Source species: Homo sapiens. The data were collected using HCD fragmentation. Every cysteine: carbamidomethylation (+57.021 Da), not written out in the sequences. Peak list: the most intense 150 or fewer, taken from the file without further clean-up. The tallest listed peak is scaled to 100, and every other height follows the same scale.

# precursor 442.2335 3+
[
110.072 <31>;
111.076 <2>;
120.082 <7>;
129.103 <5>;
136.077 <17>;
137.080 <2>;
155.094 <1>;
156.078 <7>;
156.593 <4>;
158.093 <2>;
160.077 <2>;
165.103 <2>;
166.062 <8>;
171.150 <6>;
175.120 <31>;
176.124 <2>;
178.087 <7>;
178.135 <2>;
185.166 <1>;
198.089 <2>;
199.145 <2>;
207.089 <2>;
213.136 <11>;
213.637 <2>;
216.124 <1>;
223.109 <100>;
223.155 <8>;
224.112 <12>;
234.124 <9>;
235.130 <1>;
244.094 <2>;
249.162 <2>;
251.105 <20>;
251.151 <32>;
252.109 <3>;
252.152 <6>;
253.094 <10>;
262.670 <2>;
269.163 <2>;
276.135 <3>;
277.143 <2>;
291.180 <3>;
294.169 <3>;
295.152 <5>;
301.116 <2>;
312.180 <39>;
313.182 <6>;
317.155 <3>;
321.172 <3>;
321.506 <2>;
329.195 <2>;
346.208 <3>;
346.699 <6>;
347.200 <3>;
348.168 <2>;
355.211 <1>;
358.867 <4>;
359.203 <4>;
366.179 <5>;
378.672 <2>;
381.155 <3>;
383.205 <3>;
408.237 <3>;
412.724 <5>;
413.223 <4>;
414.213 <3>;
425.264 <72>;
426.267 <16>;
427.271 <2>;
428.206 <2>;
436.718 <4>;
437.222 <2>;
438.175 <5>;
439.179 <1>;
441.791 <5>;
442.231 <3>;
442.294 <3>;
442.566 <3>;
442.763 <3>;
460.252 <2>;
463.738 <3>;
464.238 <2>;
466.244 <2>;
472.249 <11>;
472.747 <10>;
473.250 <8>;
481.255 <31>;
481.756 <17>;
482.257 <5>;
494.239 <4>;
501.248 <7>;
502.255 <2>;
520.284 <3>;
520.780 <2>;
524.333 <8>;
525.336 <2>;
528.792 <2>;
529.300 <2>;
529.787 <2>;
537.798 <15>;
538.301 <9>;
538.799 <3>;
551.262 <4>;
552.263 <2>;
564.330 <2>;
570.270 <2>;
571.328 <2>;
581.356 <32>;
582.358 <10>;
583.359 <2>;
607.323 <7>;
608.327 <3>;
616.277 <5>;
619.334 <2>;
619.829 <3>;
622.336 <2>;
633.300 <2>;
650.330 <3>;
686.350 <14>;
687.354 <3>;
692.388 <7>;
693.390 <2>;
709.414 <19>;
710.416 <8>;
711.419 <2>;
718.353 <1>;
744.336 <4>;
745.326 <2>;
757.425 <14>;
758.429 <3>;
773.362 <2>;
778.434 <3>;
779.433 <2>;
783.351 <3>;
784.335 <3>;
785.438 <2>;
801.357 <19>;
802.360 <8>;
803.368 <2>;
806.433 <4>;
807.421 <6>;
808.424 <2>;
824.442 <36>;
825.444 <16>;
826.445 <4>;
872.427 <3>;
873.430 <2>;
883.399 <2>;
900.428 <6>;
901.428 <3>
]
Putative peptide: SYLHN[Deamidated]QGVIHR (secure, 99%)
Mods: deamidation on N5 | Molecular formula: C58H89N19O17 | Theoretical neutral mass: 1323.6684 Da | Precursor mass error: +7.8 ppm | Protein: Serine/threonine-protein kinase PAK 5 (PAK5, Q9P286) | Position in protein: 557-567 | Measured neutral mass: 1323.679 Da
Fragment annotation: 175.120 [y1] | 312.180 [y2] | 156.593 [y2^2+] | 425.264 [y3] | 213.136 [y3^2+] | 524.333 [y4] | 262.670 [y4^2+] | 581.356 [y5] | 291.180 [y5^2+] | 709.414 [y6] | 355.211 [y6^2+] | 824.442 [y7] | 412.724 [y7^2+] | 481.255 [y8^2+] | 321.172 [y8^3+] | 537.798 [y9^2+] | 358.867 [y9^3+] | 619.334 [y10^2+] | 413.223 [y10^3+] | 251.105 [b2] | 501.248 [b4] | 616.277 [b5] | 744.336 [b6] | 801.357 [b7] | 900.428 [b8] | 158.093 [y1-17] | 294.169 [y2-18] | 295.152 [y2-17] | 408.237 [y3-17] | 564.330 [y5-17] | 692.388 [y6-17] | 346.699 [y6-17^2+] | 807.421 [y7-17] | 783.351 [b7-18] | 784.335 [b7-17] | 883.399 [b8-17] | 223.109 [a2] | 473.250 [a4] | 773.362 [a7] | 872.427 [a8] | 442.231 [parent^3+] | 223.155 [LH-28 internal] | 244.094 [N[Deamidated]Q internal] | 251.151 [LH internal] | 253.094 [HN[Deamidated] internal] | 301.116 [N[Deamidated]QG internal] | 366.179 [LHN[Deamidated] internal] | 381.155 [HN[Deamidated]Q internal] | 414.213 [YLH internal] | 438.175 [HN[Deamidated]QG internal] | 494.239 [LHN[Deamidated]Q internal] | 110.072 [Imm-H] | 136.077 [Imm-Y] | 111.076 [Imm-H 13C] | 137.080 [Imm-Y 13C] | 176.124 [y1 13C] | 213.637 [y3^2+ 13C] | 224.112 [a2 13C] | 252.109 [b2 13C] | 252.152 [LH internal 13C] | 313.182 [y2 13C] | 321.506 [y8^3+ 13C] | 347.200 [y6-17^2+ 13C] | 359.203 [y9^3+ 13C] | 426.267 [y3 13C] | 427.271 [y3 13C2] | 439.179 [HN[Deamidated]QG internal 13C] | 442.566 [parent^3+ 13C] | 481.756 [y8^2+ 13C] | 482.257 [y8^2+ 13C2] | 502.255 [b4 13C] | 525.336 [y4 13C] | 538.301 [y9^2+ 13C] | 538.799 [y9^2+ 13C2] | 582.358 [y5 13C] | 583.359 [y5 13C2] | 693.390 [y6-17 13C] | 710.416 [y6 13C] | 711.419 [y6 13C2] | 802.360 [b7 13C] | 803.368 [b7 13C2] | 808.424 [y7-17 13C] | 825.444 [y7 13C] | 826.445 [y7 13C2] | 873.430 [a8 13C] | 901.428 [b8 13C]